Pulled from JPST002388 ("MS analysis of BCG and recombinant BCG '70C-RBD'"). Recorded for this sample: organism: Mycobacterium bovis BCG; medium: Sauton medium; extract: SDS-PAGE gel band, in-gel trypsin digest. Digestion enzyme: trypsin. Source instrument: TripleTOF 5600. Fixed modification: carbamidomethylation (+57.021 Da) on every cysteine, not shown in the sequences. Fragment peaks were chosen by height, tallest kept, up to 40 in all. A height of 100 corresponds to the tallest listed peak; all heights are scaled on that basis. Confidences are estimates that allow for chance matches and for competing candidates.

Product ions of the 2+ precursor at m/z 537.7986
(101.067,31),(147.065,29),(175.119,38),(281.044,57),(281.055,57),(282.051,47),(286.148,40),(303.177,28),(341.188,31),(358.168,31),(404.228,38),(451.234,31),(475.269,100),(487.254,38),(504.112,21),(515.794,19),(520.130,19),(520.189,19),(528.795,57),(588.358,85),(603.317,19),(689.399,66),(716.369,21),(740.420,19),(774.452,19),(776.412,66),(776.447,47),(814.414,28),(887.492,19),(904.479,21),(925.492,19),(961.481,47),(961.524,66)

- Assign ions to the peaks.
  y1 at 175.119; y2-NH3 at 286.148; y2 at 303.177; y3 at 404.228; y4 at 475.269; b5 at 487.254; p-H2O 2+ at 528.795; y5 at 588.358; y6 at 689.399; y7 at 776.412; y8 at 904.479; y9 at 961.524

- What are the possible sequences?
  1. IGQSTLATQR - very high